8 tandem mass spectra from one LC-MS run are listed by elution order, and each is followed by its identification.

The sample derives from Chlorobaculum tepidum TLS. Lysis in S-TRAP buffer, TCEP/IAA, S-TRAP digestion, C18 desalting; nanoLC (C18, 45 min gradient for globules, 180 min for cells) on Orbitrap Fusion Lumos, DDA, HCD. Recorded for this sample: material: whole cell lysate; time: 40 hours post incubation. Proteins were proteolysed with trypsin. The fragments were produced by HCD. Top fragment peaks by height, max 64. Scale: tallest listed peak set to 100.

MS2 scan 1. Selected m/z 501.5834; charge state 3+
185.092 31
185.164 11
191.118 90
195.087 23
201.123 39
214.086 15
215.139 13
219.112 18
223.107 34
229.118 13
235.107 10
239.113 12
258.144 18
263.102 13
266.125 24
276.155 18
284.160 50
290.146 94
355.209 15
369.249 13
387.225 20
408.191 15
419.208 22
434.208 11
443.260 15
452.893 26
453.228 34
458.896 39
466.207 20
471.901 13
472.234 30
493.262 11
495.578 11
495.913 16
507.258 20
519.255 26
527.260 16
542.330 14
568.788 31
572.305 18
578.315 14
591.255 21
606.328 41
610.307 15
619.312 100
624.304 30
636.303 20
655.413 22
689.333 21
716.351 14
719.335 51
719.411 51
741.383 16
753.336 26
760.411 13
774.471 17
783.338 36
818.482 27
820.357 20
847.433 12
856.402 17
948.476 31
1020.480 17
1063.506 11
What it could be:
1. AGHTVTVFERDDR [90%]
What each peak is: [(266.125, "b3"), (290.146, "y2"), (458.896, "y11^3"), (495.578, "prec-H2O^3"), (495.913, "prec-H2O^3+i"), (519.255, "y8^2"), (568.788, "y9^2"), (610.307, "y10-H2O^2"), (619.312, "y10^2"), (716.351, "y12^2"), (820.357, "y6-NH3"), (1020.480, "y8-NH3")]

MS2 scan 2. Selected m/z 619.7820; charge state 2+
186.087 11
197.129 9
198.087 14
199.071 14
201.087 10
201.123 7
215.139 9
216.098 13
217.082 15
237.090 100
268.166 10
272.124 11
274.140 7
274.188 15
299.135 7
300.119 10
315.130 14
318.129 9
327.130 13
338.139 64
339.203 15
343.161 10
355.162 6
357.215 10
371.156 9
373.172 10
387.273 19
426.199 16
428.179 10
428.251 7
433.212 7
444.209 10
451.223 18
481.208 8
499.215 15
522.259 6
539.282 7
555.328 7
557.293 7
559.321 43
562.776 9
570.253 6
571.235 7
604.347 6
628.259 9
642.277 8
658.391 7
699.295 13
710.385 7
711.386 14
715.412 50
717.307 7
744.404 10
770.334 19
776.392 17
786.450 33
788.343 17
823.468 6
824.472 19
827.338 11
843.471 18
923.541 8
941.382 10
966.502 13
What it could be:
1. GASETAEAAITAM[+15.9949] [90%]
What each peak is: [(198.087, "b3-H2O"), (216.098, "b3"), (237.090, "y2"), (272.124, "internal-AEA"), (274.140, "y3-CH4SO"), (300.119, "internal-SET-H2O"), (318.129, "internal-SET"), (327.130, "b4-H2O"), (338.139, "y3"), (343.161, "internal-AEAA"), (357.215, "internal-AAIT"), (373.172, "internal-TAEA"), (428.179, "b5-H2O"), (433.212, "y4-H2O"), (451.223, "y4"), (499.215, "b6-H2O"), (522.259, "y5"), (628.259, "b7-H2O"), (699.295, "b8-H2O"), (717.307, "b8"), (770.334, "b9-H2O"), (788.343, "b9")]

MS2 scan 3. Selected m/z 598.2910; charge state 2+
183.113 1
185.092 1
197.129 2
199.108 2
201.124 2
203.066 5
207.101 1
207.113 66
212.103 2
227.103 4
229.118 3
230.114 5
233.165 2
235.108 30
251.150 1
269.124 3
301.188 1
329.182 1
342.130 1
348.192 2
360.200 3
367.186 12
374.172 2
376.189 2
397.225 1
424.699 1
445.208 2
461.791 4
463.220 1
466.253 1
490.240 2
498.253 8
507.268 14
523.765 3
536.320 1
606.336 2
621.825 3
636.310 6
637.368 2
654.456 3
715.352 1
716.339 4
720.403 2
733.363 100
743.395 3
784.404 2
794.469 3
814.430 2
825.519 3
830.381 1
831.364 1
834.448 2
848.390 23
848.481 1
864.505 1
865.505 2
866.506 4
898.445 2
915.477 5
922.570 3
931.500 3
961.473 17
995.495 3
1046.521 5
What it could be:
1. SFIDPEFANR [99%]
What each peak is: [(199.108, "internal-PE-CO"), (201.124, "internal-ID-CO"), (207.113, "a2"), (227.103, "internal-PE"), (229.118, "internal-ID"), (235.108, "b2"), (342.130, "internal-DPE"), (348.192, "b3"), (360.200, "y3"), (367.186, "y6^2"), (374.172, "internal-PEF"), (376.189, "internal-FID"), (424.699, "y7^2"), (445.208, "b4-H2O"), (463.220, "b4"), (490.240, "y4-NH3"), (507.268, "y4"), (636.310, "y5"), (715.352, "y6-H2O"), (716.339, "y6-NH3"), (733.363, "y6"), (830.381, "y7-H2O"), (831.364, "y7-NH3"), (848.390, "y7"), (961.473, "y8")]

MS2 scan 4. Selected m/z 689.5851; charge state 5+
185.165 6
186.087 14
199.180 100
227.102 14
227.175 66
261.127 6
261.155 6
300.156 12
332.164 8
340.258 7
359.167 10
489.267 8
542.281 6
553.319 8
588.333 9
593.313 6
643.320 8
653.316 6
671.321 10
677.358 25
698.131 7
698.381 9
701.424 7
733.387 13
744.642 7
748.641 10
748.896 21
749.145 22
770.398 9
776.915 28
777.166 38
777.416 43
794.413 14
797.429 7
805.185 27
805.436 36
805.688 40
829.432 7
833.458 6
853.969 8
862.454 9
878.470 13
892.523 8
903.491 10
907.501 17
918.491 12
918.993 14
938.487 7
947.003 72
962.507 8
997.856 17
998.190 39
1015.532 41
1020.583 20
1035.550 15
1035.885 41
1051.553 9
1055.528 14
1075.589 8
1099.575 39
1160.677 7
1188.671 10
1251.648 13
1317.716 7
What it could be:
1. ILILSDRPPLQPAHGELVSRPVPEEFLQHR [90%]
What each peak is: [(199.180, "a2"), (227.102, "internal-PE"), (227.175, "b2"), (300.156, "internal-GEL"), (340.258, "b3"), (359.167, "internal-SDR"), (553.319, "y4"), (677.358, "y17^3"), (733.387, "y19^3"), (797.429, "y13^2"), (829.432, "y6"), (853.969, "y14^2"), (878.470, "y23^3"), (918.491, "y15^2"), (918.993, "y15^2+i"), (938.487, "y16-NH3^2"), (947.003, "y16^2"), (997.856, "y26^3"), (998.190, "y26^3+i"), (1015.532, "y17^2"), (1035.550, "y27^3"), (1035.885, "y27^3+i"), (1055.528, "y8"), (1099.575, "y19^2"), (1251.648, "y10")]

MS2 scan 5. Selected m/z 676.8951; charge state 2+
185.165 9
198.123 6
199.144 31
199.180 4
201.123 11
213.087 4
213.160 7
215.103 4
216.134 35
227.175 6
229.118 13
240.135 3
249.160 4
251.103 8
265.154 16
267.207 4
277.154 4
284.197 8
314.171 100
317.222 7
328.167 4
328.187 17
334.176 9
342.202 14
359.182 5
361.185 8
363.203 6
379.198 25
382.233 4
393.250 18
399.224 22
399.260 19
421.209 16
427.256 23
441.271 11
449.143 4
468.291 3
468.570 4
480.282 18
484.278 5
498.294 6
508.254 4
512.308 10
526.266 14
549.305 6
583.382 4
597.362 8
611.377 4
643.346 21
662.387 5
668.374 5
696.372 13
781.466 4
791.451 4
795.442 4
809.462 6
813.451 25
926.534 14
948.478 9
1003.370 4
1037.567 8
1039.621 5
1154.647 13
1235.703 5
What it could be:
1. VVDLLGIYSKFV [99%]
What each peak is: [(198.123, "internal-SK-H2O"), (199.144, "b2"), (199.180, "internal-LL-CO"), (201.123, "internal-DL-CO"), (215.103, "internal-VD"), (216.134, "internal-SK"), (227.175, "internal-LL"), (229.118, "internal-DL"), (249.160, "internal-IY-CO"), (251.103, "internal-YS"), (265.154, "y2"), (277.154, "internal-IY"), (284.197, "internal-LLG"), (314.171, "b3"), (328.187, "internal-VDL"), (334.176, "internal-GIY"), (342.202, "internal-DLL"), (361.185, "internal-YSK-H2O"), (363.203, "internal-SKF"), (379.198, "internal-YSK"), (393.250, "y3"), (399.224, "internal-DLLG"), (399.260, "a4"), (421.209, "internal-GIYS"), (427.256, "b4"), (441.271, "internal-VDLL"), (480.282, "y4"), (526.266, "internal-YSKF"), (597.362, "b6"), (643.346, "y5"), (795.442, "y7-H2O"), (813.451, "y7"), (926.534, "y8"), (1039.621, "y9"), (1154.647, "y10"), (1235.703, "b11")]

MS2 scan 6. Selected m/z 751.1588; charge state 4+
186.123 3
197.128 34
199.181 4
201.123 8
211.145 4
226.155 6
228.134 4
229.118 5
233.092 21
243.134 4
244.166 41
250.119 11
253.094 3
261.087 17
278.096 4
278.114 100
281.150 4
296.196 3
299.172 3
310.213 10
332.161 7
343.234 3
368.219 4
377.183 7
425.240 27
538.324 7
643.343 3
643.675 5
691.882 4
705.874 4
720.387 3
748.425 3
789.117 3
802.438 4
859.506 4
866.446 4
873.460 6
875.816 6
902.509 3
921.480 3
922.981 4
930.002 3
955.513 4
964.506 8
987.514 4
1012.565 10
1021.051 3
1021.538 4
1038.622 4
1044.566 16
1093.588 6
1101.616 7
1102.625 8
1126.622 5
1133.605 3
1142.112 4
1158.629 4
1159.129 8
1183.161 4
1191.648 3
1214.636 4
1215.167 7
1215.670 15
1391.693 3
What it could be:
1. YNVPVLDIGQSVIHNHLSLGM[+15.9949]LIEVPK [90%]
What each peak is: [(197.128, "internal-VP"), (201.123, "internal-LS"), (226.155, "y2-H2O"), (229.118, "internal-LD"), (243.134, "internal-IE"), (244.166, "y2"), (250.119, "a2"), (261.087, "b2-NH3"), (278.114, "b2"), (296.196, "internal-VPV"), (299.172, "internal-IGQ"), (310.213, "internal-PVL"), (343.234, "y3"), (377.183, "b3"), (425.240, "internal-PVLD"), (538.324, "internal-PVLDI"), (802.438, "y14^2"), (875.816, "y24^3"), (902.509, "y8"), (1012.565, "y19-CH4SO^2"), (1038.622, "y10-CH4SO"), (1044.566, "y19^2"), (1102.625, "y10"), (1126.622, "y21-CH4SO^2"), (1158.629, "y21^2"), (1159.129, "y21^2+i"), (1183.161, "y22-CH4SO^2"), (1215.167, "y22^2"), (1215.670, "y22^2+i")]

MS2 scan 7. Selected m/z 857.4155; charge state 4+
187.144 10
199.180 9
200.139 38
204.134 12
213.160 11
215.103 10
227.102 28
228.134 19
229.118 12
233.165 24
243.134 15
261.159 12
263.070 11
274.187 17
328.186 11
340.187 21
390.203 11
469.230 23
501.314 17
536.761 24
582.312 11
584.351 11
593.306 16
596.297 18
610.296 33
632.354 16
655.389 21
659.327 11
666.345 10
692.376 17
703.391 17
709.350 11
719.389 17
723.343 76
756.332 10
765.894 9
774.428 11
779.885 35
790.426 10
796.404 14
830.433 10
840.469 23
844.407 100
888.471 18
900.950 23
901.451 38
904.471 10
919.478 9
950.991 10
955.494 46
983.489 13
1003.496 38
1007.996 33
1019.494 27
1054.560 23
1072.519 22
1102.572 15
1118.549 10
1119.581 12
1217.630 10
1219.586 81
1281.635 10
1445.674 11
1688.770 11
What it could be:
1. NIVHEVHQDFPEIELVDM[+15.9949]YVDNAAMQVVR [99%]
What each peak is: [(200.139, "a2"), (213.160, "internal-IV"), (215.103, "internal-VD"), (227.102, "internal-PE"), (228.134, "b2"), (229.118, "internal-EV"), (243.134, "internal-EI"), (263.070, "internal-DM[+15.9949]"), (274.187, "y2"), (328.186, "internal-LVD"), (340.187, "internal-PEI"), (469.230, "internal-PEIE"), (501.314, "y4"), (536.761, "b9^2"), (582.312, "internal-PEIEL"), (593.306, "b5"), (610.296, "b10^2"), (632.354, "y5"), (692.376, "b6"), (703.391, "y6"), (723.343, "b12^2"), (774.428, "y7"), (779.885, "b13^2"), (844.407, "b14^2"), (888.471, "y8"), (900.950, "b15^2"), (901.451, "b15^2+i"), (1003.496, "y9"), (1007.996, "b17^2"), (1072.519, "b9"), (1102.572, "y10"), (1219.586, "b10"), (1445.674, "b12")]

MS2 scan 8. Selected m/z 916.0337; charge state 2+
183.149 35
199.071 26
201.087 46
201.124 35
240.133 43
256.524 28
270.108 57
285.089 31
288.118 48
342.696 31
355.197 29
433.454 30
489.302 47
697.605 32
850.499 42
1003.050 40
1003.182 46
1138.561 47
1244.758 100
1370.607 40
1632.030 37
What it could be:
1. AESLSVPALITLFTQLK [90%]
What each peak is: [(201.087, "b2"), (270.108, "b3-H2O"), (288.118, "b3"), (355.197, "internal-SVPA"), (489.302, "y4"), (850.499, "y7"), (1244.758, "y11")]